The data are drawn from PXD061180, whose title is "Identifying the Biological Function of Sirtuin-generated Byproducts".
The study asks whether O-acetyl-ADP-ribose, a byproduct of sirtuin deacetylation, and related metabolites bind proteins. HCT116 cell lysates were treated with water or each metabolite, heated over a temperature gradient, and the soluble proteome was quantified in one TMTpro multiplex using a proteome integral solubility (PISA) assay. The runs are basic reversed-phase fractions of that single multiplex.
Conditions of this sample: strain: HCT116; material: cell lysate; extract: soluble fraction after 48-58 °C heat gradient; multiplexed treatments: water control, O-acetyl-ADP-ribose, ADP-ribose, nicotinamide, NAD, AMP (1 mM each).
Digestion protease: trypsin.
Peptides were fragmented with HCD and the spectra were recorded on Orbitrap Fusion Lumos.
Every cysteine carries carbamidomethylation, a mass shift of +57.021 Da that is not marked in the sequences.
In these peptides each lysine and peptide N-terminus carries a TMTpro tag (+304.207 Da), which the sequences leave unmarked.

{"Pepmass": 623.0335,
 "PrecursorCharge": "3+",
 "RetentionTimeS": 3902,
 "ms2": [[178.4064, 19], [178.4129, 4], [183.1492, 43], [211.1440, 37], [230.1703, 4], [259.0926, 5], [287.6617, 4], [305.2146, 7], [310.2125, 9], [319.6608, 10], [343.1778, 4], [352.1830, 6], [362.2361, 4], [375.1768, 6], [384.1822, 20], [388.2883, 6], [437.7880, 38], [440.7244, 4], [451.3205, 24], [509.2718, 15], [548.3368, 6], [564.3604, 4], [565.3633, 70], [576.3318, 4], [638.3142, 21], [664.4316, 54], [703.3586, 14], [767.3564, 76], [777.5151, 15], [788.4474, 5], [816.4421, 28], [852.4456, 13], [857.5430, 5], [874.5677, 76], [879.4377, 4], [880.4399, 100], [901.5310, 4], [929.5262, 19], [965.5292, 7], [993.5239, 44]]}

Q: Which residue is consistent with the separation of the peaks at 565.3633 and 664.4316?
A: The residue matching the gap of 99.0683 is valine (V), residue mass 99.0684.

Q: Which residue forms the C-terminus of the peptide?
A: K = lysine.

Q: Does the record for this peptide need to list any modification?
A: Yes, the peptide bears oxidation on M2.

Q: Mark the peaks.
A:
| m/z | ion |
|---|---|
| 451.3205 | y1 +K |
| 565.3633 | y2 +N |
| 664.4316 | y3 +V |
| 777.5151 | y4 +L |
| 874.5677 | y5 +P |
| 437.7880 | y5²⁺ |
| 362.2361 | b1 +G |
| 509.2718 | b2 +M[Oxidation] |
| 638.3142 | b3 +E |
| 767.3564 | b4 +E |
| 880.4399 | b5 +L |
| 993.5239 | b6 +I |
| 548.3368 | y2-NH3 |
| 857.5430 | y5-NH3 |
| 703.3586 | b4-CH4SO |
| 816.4421 | b5-CH4SO |
| 929.5262 | b6-CH4SO |
| 852.4456 | a5 |
| 965.5292 | a6 |
| 183.1492 | int IP-CO |
| 211.1440 | int IP |
| 259.0926 | int EE |
| 310.2125 | int PLV |
| 305.2146 | tag ion |

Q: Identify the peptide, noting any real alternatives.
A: GM[Oxidation]EELIPLVNK, 0.99